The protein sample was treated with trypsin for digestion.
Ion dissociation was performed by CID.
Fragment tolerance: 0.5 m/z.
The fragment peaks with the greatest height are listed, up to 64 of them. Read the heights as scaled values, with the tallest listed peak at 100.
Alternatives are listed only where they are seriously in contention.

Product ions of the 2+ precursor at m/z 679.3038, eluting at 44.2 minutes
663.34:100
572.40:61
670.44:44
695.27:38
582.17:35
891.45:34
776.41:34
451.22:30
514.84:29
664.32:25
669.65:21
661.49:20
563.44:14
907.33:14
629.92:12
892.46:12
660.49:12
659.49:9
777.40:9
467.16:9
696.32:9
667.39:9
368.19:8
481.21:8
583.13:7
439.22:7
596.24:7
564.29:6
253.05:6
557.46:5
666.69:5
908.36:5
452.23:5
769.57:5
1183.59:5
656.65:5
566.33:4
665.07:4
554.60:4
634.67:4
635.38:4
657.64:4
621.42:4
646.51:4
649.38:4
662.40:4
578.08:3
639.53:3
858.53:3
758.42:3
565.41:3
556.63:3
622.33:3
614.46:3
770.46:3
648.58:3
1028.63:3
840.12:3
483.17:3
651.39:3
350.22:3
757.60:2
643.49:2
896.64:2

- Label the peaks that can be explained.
  439.22 a4
451.22 y3
452.23 y3 iso1
467.16 b4
514.84 y8 2+
563.44 y9-H2O 2+
566.33 y4
572.40 y9 2+
582.17 b5
583.13 b5 iso1
629.92 y10 2+
663.34 y5
664.32 y5 iso1
670.44 p-H2O 2+
695.27 b6
696.32 b6 iso1
758.42 y6-H2O
776.41 y6
777.40 y6 iso1
891.45 y7
892.46 y7 iso1
907.33 b8
908.36 b8 iso1
1183.59 b10

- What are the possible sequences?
  VDDHDIPDFER
Reliability: 99%